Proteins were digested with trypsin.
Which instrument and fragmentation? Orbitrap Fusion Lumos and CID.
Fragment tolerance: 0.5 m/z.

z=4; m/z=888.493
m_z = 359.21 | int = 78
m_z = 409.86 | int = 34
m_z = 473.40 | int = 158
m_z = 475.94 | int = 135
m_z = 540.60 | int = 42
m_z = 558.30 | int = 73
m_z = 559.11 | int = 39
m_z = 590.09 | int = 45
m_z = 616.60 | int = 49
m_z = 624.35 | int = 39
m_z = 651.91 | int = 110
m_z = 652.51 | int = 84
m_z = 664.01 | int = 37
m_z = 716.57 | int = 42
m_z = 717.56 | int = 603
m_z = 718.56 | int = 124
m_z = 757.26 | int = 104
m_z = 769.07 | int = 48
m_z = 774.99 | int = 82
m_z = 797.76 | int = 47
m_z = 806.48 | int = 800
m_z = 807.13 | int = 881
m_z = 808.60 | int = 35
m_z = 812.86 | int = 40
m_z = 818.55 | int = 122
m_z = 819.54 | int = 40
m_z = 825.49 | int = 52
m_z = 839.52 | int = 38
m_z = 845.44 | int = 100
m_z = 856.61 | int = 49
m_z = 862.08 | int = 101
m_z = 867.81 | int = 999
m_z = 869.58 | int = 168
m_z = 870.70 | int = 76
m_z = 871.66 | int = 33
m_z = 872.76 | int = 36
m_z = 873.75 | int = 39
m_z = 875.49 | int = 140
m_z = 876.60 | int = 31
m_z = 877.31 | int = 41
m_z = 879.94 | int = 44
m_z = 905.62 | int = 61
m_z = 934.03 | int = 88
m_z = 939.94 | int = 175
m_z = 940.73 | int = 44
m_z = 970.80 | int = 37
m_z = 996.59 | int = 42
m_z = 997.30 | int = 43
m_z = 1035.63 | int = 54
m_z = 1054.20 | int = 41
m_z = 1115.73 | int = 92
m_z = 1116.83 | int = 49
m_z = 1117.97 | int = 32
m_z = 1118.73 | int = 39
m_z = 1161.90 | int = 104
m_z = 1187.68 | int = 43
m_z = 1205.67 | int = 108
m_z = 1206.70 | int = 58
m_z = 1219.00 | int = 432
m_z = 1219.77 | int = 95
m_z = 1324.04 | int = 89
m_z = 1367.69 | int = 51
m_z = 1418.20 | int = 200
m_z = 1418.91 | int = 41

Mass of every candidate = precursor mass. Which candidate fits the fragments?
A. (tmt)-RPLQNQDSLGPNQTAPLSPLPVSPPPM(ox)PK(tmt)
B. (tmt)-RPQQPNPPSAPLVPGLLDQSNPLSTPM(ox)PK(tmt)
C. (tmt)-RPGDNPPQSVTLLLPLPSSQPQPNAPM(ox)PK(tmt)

B, peptide (tmt)-RPQQPNPPSAPLVPGLLDQSNPLSTPM(ox)PK(tmt). Count the b and y ions that match: 7 for A, 23 for B and 8 for C.

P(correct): 0.99
Fragment matches:
- 473.40: y2
- 475.94: b6++
- 616.60: b9++
- 651.91: b10++
- 717.56: y4
- 718.56: y4 isotope
- 757.26: b12++
- 806.48: b13++
- 818.55: y5
- 905.62: y6
- 939.94: b16++
- 970.80: y16++
- 996.59: b17++
- 1054.20: b18++
- 1115.73: y8
- 1116.83: y8 isotope
- 1161.90: b20++
- 1219.00: b21++
- 1324.04: b23++
- 1418.20: b25++